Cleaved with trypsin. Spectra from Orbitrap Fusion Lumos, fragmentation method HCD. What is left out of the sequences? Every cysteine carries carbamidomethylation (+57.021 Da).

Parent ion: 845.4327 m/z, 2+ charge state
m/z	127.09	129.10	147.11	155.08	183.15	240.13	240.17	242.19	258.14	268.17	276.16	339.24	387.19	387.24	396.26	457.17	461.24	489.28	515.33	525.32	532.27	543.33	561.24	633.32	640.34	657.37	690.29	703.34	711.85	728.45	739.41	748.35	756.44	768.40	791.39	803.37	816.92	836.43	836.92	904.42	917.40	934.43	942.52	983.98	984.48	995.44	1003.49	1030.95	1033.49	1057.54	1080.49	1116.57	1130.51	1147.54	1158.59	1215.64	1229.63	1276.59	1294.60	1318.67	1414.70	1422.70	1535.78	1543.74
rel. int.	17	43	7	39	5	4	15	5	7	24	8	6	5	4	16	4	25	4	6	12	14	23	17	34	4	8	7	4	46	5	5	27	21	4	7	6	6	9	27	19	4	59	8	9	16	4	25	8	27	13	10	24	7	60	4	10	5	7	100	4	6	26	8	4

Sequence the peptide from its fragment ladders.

Given a precursor m/z of 845.4327 and a charge of 2+, the neutral mass equals 1688.851 Da.

We read the y series from the C-terminus, starting from water plus a proton (19.018):
y1 147.11: +128.09 = K
y2 276.16: +129.05 = E
y4 461.24: +185.08 = a gap (could be A + N, or G + Q, in either order)
y5 532.27: +71.03 = A
y6 633.32: +101.05 = T
y7 748.35: +115.03 = D
y8 934.43: +186.08 = W
y9 1033.49: +99.06 = V
y10 1147.54: +114.05 = N
y11 1294.60: +147.06 = F
y12 1422.70: +128.10 = K
y13 1535.78: +113.08 = L/I
Step from the last y ion to MH+: 154.08 = a gap (could be G + P, in either order)

b ions: N-terminus first, starting mass one proton (1.007):
b2 155.08: +154.07 = a gap (could be G + P, in either order)
b3 268.17: +113.09 = L/I
b4 396.26: +128.09 = K
b5 543.33: +147.07 = F
b6 657.37: +114.04 = N
b7 756.44: +99.07 = V
b8 942.52: +186.08 = W
b9 1057.54: +115.02 = D
b10 1158.59: +101.05 = T
b11 1229.63: +71.04 = A
b13 1414.70: +185.07 = a gap (could be A + N, or G + Q, in either order)
b14 1543.74: +129.04 = E
Mass difference, last b ion to MH+ minus H2O: 128.11 = K

That gives [gap 154.07]LKFNVWDTA[gap 185.07]EK; these steps do not settle the rest. L = Leu or Ile.

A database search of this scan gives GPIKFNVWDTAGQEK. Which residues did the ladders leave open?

GP weighs 154.074, for the gap of 154.07.
GQ weighs 185.080, for the gap of 185.07.
Total: 1688.852 Da calculated, 1688.851 Da from the precursor.

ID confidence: very high
Identified fragments: y1 (147.11) | y2 (276.16) | y4 (461.24) | y5 (532.27) | y6 (633.32) | y7 (748.35) | y8 (934.43) | y9 (1033.49) | y10 (1147.54) | y11 (1294.60) | y12 (1422.70) | y12²⁺ (711.85) | y13 (1535.78) | y13²⁺ (768.40) | y14²⁺ (816.92) | b2 (155.08) | b3 (268.17) | b4 (396.26) | b5 (543.33) | b6 (657.37) | b7 (756.44) | b8 (942.52) | b9 (1057.54) | b10 (1158.59) | b11 (1229.63) | b13 (1414.70) | b14 (1543.74) | y1-H2O (129.10) | y2-H2O (258.14) | y3-NH3 (387.19) | y8-NH3 (917.40) | y10-NH3 (1130.51) | y11-H2O (1276.59) | y12-NH3²⁺ (703.34) | b5-H2O (525.32) | b6-NH3 (640.34) | b7-NH3 (739.41) | a2 (127.09) | a3 (240.17) | a5 (515.33) | a7 (728.45) | precursor-H2O²⁺ (836.43) | precursor-NH3²⁺ (836.92) | int IK (242.19) | int PIK (339.24) | int KFNV (489.28)